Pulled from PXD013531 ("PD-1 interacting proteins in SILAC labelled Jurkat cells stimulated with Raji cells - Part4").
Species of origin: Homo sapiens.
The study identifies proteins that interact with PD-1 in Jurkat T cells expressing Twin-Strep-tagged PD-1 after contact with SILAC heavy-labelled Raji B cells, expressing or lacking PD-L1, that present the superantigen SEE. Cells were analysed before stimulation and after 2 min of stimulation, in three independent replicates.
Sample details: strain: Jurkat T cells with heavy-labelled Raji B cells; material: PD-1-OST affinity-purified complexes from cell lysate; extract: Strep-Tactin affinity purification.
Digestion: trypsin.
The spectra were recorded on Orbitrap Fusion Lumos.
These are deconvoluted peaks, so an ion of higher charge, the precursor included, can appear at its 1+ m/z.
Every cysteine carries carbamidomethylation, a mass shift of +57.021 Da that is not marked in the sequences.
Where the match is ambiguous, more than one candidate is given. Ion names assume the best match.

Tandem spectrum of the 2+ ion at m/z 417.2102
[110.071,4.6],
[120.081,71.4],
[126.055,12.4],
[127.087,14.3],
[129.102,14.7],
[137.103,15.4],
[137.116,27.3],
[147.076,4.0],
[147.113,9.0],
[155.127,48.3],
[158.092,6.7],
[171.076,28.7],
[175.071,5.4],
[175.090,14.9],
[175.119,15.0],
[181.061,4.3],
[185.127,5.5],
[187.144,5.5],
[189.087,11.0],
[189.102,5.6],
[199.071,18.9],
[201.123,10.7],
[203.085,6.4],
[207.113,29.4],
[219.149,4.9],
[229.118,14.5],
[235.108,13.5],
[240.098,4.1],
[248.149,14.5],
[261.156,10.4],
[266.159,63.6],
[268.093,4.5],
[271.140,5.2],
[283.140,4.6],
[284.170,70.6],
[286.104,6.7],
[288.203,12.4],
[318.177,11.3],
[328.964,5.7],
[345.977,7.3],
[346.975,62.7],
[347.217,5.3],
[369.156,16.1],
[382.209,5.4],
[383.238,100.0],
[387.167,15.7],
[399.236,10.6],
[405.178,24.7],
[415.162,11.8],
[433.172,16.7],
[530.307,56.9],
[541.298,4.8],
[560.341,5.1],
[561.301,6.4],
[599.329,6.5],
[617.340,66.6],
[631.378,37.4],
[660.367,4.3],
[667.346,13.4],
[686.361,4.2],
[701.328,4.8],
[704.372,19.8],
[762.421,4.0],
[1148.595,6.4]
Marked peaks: 120.081: Imm-F, 137.116: y1-H2O, 147.076: int(SS-CO), 155.127: y1, 175.071: int(SS), 189.087: a2, 199.071: b2-H2O, 201.123: int(VE-CO), 207.113: int(SF-CO), 229.118: int(VE), 235.108: int(SF), 266.159: y2-H2O, 284.170: y2, 286.104: b3-H2O, 383.238: y3, 433.172: b4-H2O, 530.307: y4, 599.329: y5-H2O, 617.340: y5, 686.361: y6-H2O, 704.372: y6
Ranking: {"ESSFVEK(+8.01)": "99%"}
Modified residues: a heavy SILAC label on K7; Chemical formula: C30[13C]6H56N6[15N]2O14; Monoisotopic mass: 832.4058 Da; Matched intensity: 58%; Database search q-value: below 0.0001; Protein: NADPH--cytochrome P450 reductase (POR, P16435); Taxon: Homo sapiens; Observed mass: 832.406 Da; Residues the ladder does not order: none